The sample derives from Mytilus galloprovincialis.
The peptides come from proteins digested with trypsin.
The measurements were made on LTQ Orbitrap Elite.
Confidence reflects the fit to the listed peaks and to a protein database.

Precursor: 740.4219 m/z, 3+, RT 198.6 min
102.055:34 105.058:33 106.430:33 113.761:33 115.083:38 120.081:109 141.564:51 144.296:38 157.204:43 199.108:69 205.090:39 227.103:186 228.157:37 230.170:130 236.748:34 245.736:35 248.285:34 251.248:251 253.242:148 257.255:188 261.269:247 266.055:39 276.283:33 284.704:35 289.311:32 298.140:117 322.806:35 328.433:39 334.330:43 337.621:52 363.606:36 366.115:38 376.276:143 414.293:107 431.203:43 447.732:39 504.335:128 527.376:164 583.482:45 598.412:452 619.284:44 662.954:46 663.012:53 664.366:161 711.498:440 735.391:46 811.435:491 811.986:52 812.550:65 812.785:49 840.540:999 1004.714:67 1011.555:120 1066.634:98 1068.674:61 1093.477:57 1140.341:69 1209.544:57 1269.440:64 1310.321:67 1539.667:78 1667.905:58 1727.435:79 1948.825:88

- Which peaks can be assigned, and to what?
  376.276 y1; 504.335 y2; 664.366 y3; 811.435 y4; 1011.555 y6; 414.293 b2; 527.376 b3; 598.412 b4; 711.498 b5; 840.540 b6; 1066.634 b8; 812.550 a6; 199.108 EP-CO internal; 227.103 EP internal; 298.140 PEA internal; 102.055 imm. E; 120.081 imm. F; 230.170 whole tag

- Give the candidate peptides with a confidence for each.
  (+229.16)-LAIALEPEAASIFC(+57.02)QK(+229.16), probability 0.99